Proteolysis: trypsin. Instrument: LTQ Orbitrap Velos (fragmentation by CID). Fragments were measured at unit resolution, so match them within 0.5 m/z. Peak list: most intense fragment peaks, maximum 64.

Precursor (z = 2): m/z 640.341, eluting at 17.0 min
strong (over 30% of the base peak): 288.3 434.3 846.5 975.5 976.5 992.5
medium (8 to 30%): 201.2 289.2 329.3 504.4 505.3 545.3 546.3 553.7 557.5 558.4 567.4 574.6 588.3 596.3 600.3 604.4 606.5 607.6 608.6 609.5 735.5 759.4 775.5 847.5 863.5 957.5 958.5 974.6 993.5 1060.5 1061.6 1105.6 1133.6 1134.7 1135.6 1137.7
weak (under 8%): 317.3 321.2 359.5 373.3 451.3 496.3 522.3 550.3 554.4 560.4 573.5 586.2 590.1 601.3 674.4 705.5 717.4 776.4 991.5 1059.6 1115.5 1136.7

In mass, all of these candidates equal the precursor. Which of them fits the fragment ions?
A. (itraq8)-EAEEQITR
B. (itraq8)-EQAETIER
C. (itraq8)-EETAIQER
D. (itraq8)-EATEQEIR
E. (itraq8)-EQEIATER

Option D, (itraq8)-EATEQEIR.

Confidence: very high, 99%
Matched peaks: 288.3 y2, 434.3 b1, 505.3 b2, 545.3 y4, 606.5 b3, 674.4 y5, 717.4 b4-H2O, 735.5 b4, 775.5 y6, 776.4 y6 13C, 846.5 y7, 847.5 y7 13C, 863.5 b5, 974.6 b6-H2O, 975.5 b6-NH3, 976.5 b6-NH3 13C, 992.5 b6, 993.5 b6 13C, 1105.6 b7